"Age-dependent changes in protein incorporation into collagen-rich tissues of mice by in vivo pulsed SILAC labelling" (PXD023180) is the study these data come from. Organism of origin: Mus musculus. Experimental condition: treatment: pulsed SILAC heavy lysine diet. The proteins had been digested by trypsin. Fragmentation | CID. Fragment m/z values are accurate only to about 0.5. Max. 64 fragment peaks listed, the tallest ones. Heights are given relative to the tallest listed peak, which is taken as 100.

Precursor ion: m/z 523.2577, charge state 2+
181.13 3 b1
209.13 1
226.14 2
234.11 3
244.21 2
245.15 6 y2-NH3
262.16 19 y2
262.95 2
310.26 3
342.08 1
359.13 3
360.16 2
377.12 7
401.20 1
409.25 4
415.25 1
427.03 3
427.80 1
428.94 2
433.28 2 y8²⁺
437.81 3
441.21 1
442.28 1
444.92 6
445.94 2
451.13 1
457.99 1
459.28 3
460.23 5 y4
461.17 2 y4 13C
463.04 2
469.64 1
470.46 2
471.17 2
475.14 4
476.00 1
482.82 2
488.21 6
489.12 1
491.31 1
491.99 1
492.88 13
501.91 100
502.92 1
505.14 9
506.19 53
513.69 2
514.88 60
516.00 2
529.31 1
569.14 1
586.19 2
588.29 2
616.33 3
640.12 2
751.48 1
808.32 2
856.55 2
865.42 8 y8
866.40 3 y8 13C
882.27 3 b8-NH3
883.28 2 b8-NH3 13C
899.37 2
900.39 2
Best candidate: [Carbamyl]-HGGYKPTDK 90%
Precursor mass error: +1.9 ppm; Explained intensity: 14%; Bond coverage: 3 of 8; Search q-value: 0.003; Protein match: Creatine kinase M-type (Ckm, P07310); Position in protein: 97-105; Protein's organism: Mus musculus